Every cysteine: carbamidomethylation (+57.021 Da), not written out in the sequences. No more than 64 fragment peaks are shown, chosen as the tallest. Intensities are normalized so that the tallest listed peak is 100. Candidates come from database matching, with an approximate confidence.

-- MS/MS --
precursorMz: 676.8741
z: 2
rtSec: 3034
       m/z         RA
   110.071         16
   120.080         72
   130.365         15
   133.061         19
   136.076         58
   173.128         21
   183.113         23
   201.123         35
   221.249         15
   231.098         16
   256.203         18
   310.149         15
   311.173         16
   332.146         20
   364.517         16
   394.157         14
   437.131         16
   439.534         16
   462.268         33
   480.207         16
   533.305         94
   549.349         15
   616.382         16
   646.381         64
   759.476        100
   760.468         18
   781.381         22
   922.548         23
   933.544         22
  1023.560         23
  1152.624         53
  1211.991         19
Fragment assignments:
immonium Y: 136.076
a2: 173.128
b2-H2O: 183.113
b2: 201.123
TE internal: 231.098
TET internal: 332.146
y4: 462.268
y5: 533.305
y6: 646.381
y7: 759.476
y8: 922.548
y10: 1152.624
Peptide candidates:
  VTETYLLASLSR, probability 0.99
Modifications: none; Theoretical neutral mass: 1351.7347 Da; Precursor error: -0.8 ppm; Matched intensity: 57%; Backbone bonds with an ion: 6 of 11; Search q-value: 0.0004; Source protein: Isoform 2 of Butyrophilin-like protein 10 (Btnl10, Q9JK39-2); Precursor neutral mass: 1351.734 Da

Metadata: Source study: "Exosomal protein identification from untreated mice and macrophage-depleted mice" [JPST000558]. Sample organism: Mus musculus. Sample conditions: material: plasma-derived exosomes; treatment: macrophage depletion. Digested with trypsin. The experiment used Q Exactive as its mass spectrometer.